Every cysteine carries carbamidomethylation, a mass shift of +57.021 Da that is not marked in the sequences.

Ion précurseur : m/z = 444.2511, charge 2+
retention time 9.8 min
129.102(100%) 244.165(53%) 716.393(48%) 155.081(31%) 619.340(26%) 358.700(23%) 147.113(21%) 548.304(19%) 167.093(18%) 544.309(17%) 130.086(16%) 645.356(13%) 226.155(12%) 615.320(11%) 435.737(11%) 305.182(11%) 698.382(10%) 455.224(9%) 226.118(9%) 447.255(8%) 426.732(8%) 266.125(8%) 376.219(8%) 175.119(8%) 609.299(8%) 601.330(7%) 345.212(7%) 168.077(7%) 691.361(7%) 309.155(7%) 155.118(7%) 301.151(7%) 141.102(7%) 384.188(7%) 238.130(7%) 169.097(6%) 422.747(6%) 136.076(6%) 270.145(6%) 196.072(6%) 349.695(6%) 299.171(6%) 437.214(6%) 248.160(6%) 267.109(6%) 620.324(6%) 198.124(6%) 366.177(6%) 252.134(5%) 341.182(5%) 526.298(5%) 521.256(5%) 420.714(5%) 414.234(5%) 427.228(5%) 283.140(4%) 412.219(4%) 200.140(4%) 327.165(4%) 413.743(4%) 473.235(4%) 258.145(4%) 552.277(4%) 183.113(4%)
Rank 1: (+43.01)-KPATAAGTK, probability 99%
Modifications: carbamylation on the N-terminus; Elemental formula: C37H66N12O13; Calculated mass: 886.4872 Da; Precursor mass error: +0.5 ppm; Share of listed intensity explained: 48%; Bonds covered: 8 of 8; From protein: Histone H1.3 (H1-3, P16402); Organism: Homo sapiens
Fragment matches:
* 147.11 = y1
* 248.16 = y2
* 305.18 = y3
* 376.22 = y4
* 447.26 = y5
* 548.30 = y6
* 619.34 = y7
* 716.39 = y8
* 358.70 = y8²⁺
* 129.10 = y1-H2O
* 130.09 = y1-NH3
* 601.33 = y7-H2O
* 698.38 = y8-H2O
* 349.70 = y8-H2O²⁺
* 252.13 = b2-NH3
* 435.74 = prec-NH3²⁺
* 270.15 = int PAT
* 301.15 = int TAAG
* 341.18 = int PATA
* 412.22 = int PATAA

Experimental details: Origin (species): Homo sapiens. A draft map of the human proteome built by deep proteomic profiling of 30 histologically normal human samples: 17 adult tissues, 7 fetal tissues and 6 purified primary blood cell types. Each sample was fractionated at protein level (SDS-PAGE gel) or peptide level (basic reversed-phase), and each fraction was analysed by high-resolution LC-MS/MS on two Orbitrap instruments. The sample: clinical group: histologically normal; time: fetal; material: testis; extract: basic reversed-phase peptide fractionation; method: basic reversed-phase fractionation, LTQ Orbitrap Elite; fraction: 14. Proteins were digested with trypsin. The experiment used HCD for fragmentation.